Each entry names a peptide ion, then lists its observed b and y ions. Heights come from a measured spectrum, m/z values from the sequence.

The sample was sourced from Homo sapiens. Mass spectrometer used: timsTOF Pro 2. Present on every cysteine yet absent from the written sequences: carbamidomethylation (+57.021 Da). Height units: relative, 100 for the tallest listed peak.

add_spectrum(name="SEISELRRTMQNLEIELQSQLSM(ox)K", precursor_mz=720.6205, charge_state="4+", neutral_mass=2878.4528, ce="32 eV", mz=np.array([294.148,381.180,475.752,494.264,596.816,622.323,659.325,709.355,723.362,779.904,837.413,844.425,900.967,950.498,965.489,1022.031,1079.540,1192.624]), intensity=np.array([60.30,71.34,73.54,98.54,72.07,47.80,87.50,100.00,91.89,74.27,66.16,83.11,78.66,45.58,73.54,94.14,47.07,82.37]), assignment=["y2","y3","y8^2","y4","y10^2","y5","b6","y6","b12^2","b13^2","y7","b14^2","b15^2","y8","b16^2","b17^2","y9","y10"])

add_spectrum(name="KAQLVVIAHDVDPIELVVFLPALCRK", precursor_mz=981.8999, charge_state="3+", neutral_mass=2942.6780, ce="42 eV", mz=np.array([303.214,540.350,552.323,576.329,639.419,645.364,744.419,750.433,752.503,814.954,823.540,827.989,857.503,871.496,921.030,970.564,1004.571,1044.099,1061.080,1096.599,1100.641,1103.639,1153.141,1184.686,1202.675,1202.708,1241.228,1252.209,1289.721,1315.792,1408.299,1444.834]), intensity=np.array([39.06,58.30,80.81,47.02,58.94,55.62,58.30,74.17,73.49,60.94,61.57,76.17,55.62,66.89,80.13,55.62,50.34,53.66,35.77,52.29,100.00,48.34,7.29,60.94,54.30,35.11,63.57,41.72,15.89,43.04,35.77,25.17]), assignment=["y2","b5","y9^2","y4","b6","b12^2","y6","b14^2","b7","b15^2","b8","y14^2","y7","b16^2","b17^2","b18^2","y8","b19^2","y18^2","y19^2","b20^2","y9","y20^2","b22^2","y21^2","y10","b23^2","y22^2","b12","y11","y25^2","y12"])

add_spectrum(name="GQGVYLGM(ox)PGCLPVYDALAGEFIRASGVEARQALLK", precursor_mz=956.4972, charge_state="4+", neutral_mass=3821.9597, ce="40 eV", mz=np.array([243.109,342.177,505.241,618.325,675.346,799.515,822.381,919.434,923.021,928.557,958.539,1050.600,1108.113,1136.486,1189.645,1287.706,1501.300]), intensity=np.array([56.25,100.00,53.12,45.00,43.12,41.26,58.11,15.00,36.25,88.13,58.11,48.12,33.74,51.27,65.62,67.48,15.00]), assignment=["b3","b4","b5","b6","b7","y7","b8","b9","y17^2","y8","y18^2","y20^2","y21^2","b11","y22^2","y24^2","y28^2"])

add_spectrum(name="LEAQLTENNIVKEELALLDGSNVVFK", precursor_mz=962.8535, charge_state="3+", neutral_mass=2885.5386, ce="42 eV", mz=np.array([243.134,294.181,314.171,393.250,442.230,489.766,555.314,581.827,656.361,693.393,741.894,750.414,767.412,785.404,806.415,831.459,862.957,865.441,898.475,899.447,955.017,978.525,1011.560,1013.490,1051.578,1069.073,1091.609,1097.584,1116.099,1126.574,1162.647,1166.623,1223.165,1275.731,1287.195,1297.190,1322.713,1353.737,1387.234,1404.773,1482.780]), intensity=np.array([33.64,83.79,24.12,22.22,57.76,44.12,19.36,54.93,15.55,25.07,34.91,57.76,23.17,8.89,38.72,45.07,78.71,100.00,18.09,36.18,38.09,71.09,33.64,16.82,17.77,29.20,27.29,16.19,20.95,23.49,22.22,23.49,28.25,16.19,37.45,21.26,27.29,19.36,25.07,3.17,31.42]), assignment=["b2","y2","b3","y3","b4","y9^2","b5","y11^2","b6","y6","b13^2","y7","y14^2","b7","b14^2","y15^2","b15^2","y8","b16^2","b8","b17^2","y9","b18^2","b9","y19^2","b19^2","y10","b20^2","y20^2","b10","y11","y21^2","y22^2","y12","y23^2","b24^2","y24^2","b12","y25^2","y13","b13"])

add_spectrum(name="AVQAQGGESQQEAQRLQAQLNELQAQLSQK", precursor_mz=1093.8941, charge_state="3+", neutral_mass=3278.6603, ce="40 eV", mz=np.array([362.203,475.287,700.381,802.442,940.964,1061.535,1098.590,1183.078,1271.695,1391.708,1399.754,1598.850]), intensity=np.array([71.83,65.48,100.00,37.28,78.17,73.63,88.18,70.02,20.91,23.63,59.08,20.91]), assignment=["y3","y4","y12^2","y7","b18^2","b20^2","y19^2","b22^2","y11","y25^2","y12","y14"])

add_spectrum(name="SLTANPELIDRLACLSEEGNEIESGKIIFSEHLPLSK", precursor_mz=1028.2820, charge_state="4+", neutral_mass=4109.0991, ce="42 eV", mz=np.array([302.171,373.208,444.282,487.251,694.425,697.886,713.346,834.443,877.959,899.509,1007.002,1049.563,1114.084,1210.643,1222.121]), intensity=np.array([78.71,84.38,66.65,92.92,54.59,100.00,81.54,68.80,61.72,37.60,67.38,79.44,53.91,94.34,63.82]), assignment=["b3","b4","y4","b5","y6","b13^2","b7","b15^2","b16^2","y16^2","b18^2","y19^2","y20^2","b11","y22^2"])